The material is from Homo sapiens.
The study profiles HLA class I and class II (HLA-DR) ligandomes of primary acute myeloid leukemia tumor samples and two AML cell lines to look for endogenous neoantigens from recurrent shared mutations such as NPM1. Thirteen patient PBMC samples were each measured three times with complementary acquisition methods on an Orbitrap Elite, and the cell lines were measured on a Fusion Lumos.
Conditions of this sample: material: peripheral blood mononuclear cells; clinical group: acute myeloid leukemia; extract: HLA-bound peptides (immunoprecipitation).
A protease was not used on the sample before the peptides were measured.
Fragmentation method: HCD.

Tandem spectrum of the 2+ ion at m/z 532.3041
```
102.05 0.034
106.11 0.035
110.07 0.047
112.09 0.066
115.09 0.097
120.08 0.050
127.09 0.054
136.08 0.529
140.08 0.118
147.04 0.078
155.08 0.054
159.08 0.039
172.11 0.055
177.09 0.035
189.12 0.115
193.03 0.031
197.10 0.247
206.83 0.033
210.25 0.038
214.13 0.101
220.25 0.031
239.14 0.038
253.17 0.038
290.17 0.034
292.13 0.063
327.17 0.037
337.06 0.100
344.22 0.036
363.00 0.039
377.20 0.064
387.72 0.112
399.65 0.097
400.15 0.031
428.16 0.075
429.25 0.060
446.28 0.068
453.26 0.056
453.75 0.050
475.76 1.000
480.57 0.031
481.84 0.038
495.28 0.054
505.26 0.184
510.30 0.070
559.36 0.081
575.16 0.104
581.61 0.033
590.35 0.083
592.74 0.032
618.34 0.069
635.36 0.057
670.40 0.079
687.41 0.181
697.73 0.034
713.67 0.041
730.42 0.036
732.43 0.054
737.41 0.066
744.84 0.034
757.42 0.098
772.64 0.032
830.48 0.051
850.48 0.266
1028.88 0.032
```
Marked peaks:
136.08  Imm-Y
850.48  y7
197.10  b2-NH3
505.26  b4
687.41  y6
189.12  y2
387.72  b6²⁺
214.13  b2
757.42  b6-NH3
590.35  a5
559.36  y5
670.40  y6-NH3
618.34  b5
446.28  y4
112.09  Imm-R-NH3
377.20  b3
292.13  internal YQ
429.25  y4-NH3
495.28  y8-NH3²⁺
159.08  internal TG
290.17  y3
Top candidate: GRYQIRTGL
Match confidence: very high
Elemental formula: C46H78N16O13
Theoretical neutral mass: 1062.5934 Da
Precursor error: +0.2 ppm
Intensity explained: 45%
Bonds covered: 6 of 8
Residues the ladder does not order: G1-R2, G8-L9